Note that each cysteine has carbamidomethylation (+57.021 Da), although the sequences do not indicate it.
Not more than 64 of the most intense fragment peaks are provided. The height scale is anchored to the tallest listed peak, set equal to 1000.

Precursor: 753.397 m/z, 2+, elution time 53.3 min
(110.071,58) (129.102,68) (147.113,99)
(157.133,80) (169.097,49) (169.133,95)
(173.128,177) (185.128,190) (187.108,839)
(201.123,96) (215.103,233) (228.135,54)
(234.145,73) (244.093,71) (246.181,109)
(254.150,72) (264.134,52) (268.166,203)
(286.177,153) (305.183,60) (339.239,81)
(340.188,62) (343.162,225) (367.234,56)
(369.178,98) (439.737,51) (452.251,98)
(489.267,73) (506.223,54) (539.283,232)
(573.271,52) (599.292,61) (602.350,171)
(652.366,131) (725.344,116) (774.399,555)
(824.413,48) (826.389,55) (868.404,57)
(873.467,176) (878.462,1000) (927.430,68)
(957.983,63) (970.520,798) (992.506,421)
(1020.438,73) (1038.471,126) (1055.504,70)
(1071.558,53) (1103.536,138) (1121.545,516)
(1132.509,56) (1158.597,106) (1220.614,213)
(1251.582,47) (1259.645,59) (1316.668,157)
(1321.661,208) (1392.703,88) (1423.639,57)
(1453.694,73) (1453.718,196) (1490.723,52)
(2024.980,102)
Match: IATVENPELSFASK, probability 0.99
Modified residues: none | Formula: C67H108N16O23 | Bond coverage: 12 of 13 | Stretches of unproven order: P7-E8
Ion assignments: 878.462 [y8], 1121.545 [y10], 992.506 [y9], 539.283 [y5], 1220.614 [y11], 1321.661 [y12], 268.166 [b3-18], 185.128 [b2], 173.128 [int(TV-28)], 286.177 [b3], 1103.536 [y10-18], 652.366 [y6], 147.113 [y1], 452.251 [y4], 201.123 [int(TV)], 1392.703 [y13], 157.133 [a2], 234.145 [y2], 244.093 [int(EN)], 129.102 [y1-18], 340.188 [int(PEL)], 305.183 [y3], 367.234 [b4-18], 439.737 [y8^2+]
Probable co-eluting peptide: DVQYLNAHGTSTPVGDLNEVK (3+), giving 215.103 [b2], 246.181 [y2], 343.162 [b3], 489.267 [y4], 506.223 [b4], 602.350 [y5], 774.399 [y7], 873.467 [y8], 970.520 [y9], 1158.597 [y11], 1259.645 [y12], 1316.668 [y13]

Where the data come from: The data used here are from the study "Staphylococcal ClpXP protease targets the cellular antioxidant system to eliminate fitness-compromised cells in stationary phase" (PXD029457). The sample is from Staphylococcus aureus. The protease here was trypsin. Instrument | Orbitrap Fusion Lumos.